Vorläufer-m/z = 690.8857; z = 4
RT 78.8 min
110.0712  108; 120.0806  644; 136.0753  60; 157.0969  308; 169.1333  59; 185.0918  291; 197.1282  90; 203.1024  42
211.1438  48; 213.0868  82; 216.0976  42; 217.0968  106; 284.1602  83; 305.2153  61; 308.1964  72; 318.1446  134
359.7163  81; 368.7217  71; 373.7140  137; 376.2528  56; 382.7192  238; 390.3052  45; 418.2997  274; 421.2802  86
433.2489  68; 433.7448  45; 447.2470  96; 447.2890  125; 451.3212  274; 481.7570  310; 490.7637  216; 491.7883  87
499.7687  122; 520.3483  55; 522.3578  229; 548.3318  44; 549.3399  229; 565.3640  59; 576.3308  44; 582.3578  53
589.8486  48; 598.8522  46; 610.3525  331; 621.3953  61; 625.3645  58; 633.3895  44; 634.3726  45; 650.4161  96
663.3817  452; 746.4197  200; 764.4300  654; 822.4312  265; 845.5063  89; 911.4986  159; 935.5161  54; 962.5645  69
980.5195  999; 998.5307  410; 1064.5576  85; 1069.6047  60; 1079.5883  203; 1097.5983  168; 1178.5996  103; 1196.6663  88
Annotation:
| m/z | ion |
|---|---|
| 451.3212 | y1 |
| 522.3578 | y2 |
| 650.4161 | y3 |
| 962.5645 | y6 |
| 376.2528 | b1 |
| 447.2890 | b2 |
| 610.3525 | b3 |
| 822.4312 | b5 |
| 935.5161 | b6 |
| 1064.5576 | b7 |
| 1178.5996 | b8 |
| 633.3895 | y3-NH3 |
| 582.3578 | a3 |
| 136.0753 | Imm-Y |
| 305.2153 | tag ion |
Possible identities:
1. [+304.2071]-AAYPDLENPPLLVTPSQQAK[+304.2071] (confidence 90%)
Modified residues: a TMTpro tag on the N-terminus and a TMTpro tag on K20; Formula: C113[13C]14H204N26[15N]4O37; Precursor error: -7.9 ppm; Intensity explained: 19%; Cleavages seen: 11 of 19; From protein: Arginine--tRNA ligase, cytoplasmic (RARS1, P54136); Protein's organism: Homo sapiens

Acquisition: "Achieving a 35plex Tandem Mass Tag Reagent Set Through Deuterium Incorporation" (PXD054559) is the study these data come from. This one is from Homo sapiens. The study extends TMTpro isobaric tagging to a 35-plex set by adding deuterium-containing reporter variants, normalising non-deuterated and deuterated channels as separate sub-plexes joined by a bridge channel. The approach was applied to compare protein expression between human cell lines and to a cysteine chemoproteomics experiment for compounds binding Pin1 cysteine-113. Experimental condition: material: cells. The peptides come from proteins digested with trypsin. Fragmentation | HCD.